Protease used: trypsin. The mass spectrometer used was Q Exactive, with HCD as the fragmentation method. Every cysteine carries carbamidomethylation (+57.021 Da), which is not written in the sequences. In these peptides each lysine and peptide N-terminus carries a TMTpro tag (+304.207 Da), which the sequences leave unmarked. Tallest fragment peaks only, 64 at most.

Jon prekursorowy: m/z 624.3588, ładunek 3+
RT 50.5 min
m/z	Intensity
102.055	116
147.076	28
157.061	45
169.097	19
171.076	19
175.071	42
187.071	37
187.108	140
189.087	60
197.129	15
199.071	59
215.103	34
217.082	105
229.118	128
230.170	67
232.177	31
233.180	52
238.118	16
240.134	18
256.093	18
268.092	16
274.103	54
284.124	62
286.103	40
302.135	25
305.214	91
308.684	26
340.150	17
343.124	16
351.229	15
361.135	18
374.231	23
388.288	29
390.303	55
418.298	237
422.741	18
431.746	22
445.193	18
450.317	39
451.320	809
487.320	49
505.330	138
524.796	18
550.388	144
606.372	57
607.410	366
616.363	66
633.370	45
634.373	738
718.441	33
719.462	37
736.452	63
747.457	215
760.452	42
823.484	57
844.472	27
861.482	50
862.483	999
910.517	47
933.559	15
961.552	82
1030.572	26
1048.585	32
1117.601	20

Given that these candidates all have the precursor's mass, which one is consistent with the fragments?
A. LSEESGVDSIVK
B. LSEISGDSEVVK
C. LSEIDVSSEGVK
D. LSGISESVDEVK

Candidate C.

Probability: 99%
Peak labels: 102.055 imm(E), 147.076 internal SS-CO, 157.061 internal SS-H2O, 169.097 internal VS-H2O, 175.071 internal SS, 187.071 internal EG, 187.108 internal VS, 189.087 internal SE-CO, 199.071 internal SE-H2O, 215.103 internal DV, 217.082 internal SE, 229.118 internal ID, 256.093 internal SEG-H2O, 274.103 internal SEG, 284.124 internal DVS-H2O, 302.135 internal DVS, 305.214 tag ion, 361.135 internal SSEG, 390.303 a1, 418.298 b1, 445.193 internal SEID, 451.320 y1, 487.320 b2-H2O, 505.330 b2, 550.388 y2, 606.372 a3, 607.410 y3, 616.363 b3-H2O, 634.373 b3, 718.441 y4-H2O, 719.462 a4, 736.452 y4, 747.457 b4, 823.484 y5, 844.472 b5-H2O, 862.483 b5, 910.517 y6, 933.559 a6, 961.552 b6, 1030.572 b7-H2O, 1048.585 b7, 1117.601 b8-H2O